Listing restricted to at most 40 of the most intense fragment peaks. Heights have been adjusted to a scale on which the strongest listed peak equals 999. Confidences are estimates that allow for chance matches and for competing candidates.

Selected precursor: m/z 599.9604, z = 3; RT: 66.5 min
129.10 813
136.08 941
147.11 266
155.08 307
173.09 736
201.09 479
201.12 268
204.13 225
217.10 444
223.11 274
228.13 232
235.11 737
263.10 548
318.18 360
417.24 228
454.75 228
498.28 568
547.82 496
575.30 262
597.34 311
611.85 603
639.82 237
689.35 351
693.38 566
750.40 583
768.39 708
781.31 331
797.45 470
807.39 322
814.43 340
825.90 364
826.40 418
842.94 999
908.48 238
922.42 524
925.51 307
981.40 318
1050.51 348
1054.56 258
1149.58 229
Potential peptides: {"FDGTVEVKDGGFEVNGK": "99%"}
PTMs: none | Molecular formula: C79H120N20O28 | Calculated mass: 1796.8581 Da | Matched intensity: 40% | Cleavages seen: 12 of 16 | Observed mass: 1796.859 Da | Order not fixed by the main ion series: G3-T4, G10-E13
Assignments:
129.10 813 y1-H2O
136.08 941 unassigned
147.11 266 y1
155.08 307 unassigned
173.09 736 unassigned
201.09 479 unassigned
201.12 268 unassigned
204.13 225 y2
217.10 444 unassigned
223.11 274 unassigned
228.13 232 unassigned
235.11 737 a2
263.10 548 b2
318.18 360 y3
417.24 228 y4
454.75 228 unassigned
498.28 568 unassigned
547.82 496 unassigned
575.30 262 y11^2
597.34 311 unassigned
611.85 603 unassigned
639.82 237 y12^2
689.35 351 y13^2
693.38 566 unassigned
750.40 583 unassigned
768.39 708 y15^2
781.31 331 unassigned
797.45 470 unassigned
807.39 322 y8
814.43 340 unassigned
825.90 364 y16^2
826.40 418 y16^2 iso1
842.94 999 unassigned
908.48 238 unassigned
922.42 524 y9
925.51 307 unassigned
981.40 318 unassigned
1050.51 348 y10
1054.56 258 unassigned
1149.58 229 y11

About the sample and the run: The protein sample was treated with trypsin for digestion.